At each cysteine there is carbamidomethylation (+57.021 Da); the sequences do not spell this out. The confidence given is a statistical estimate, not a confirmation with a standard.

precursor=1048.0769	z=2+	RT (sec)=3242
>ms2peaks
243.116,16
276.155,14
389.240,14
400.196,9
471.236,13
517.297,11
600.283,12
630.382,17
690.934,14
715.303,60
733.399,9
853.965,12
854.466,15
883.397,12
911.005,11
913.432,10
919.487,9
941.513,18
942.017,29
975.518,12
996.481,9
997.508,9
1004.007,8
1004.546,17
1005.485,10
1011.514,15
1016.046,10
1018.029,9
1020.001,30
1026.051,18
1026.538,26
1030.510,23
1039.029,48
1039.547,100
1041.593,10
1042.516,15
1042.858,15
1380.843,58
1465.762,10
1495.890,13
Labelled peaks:
y2 +EK 276.155
y3 +L 389.240
y4 +Q 517.297
y5 +L 630.382
y12 1380.843
y12 2+ 690.934
y13 +D 1495.890
y16 2+ +WAE 941.513
b3 +VNW 400.196
b4 +A 471.236
b5 +E 600.283
b6 +D 715.303
b8 +PA 883.397
b9 +L 996.481
b13 1465.762
b13 2+ 733.399
b15 2+ +LQ 853.965
precursor-NH3 2+ 1039.547
b15 2+ M+1 854.466
y16 2+ M+1 942.017
Putative peptide: VNWAEDPALKEIVLQLEK, probability 0.99
Mods: none; Formula: C96H155N23O29; Theoretical neutral mass: 2094.1361 Da; Precursor error: +1.5 ppm; Share of listed intensity explained: 58%

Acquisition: Experimental condition: run type: standard. These are HCD spectra. Material: synthetic peptides.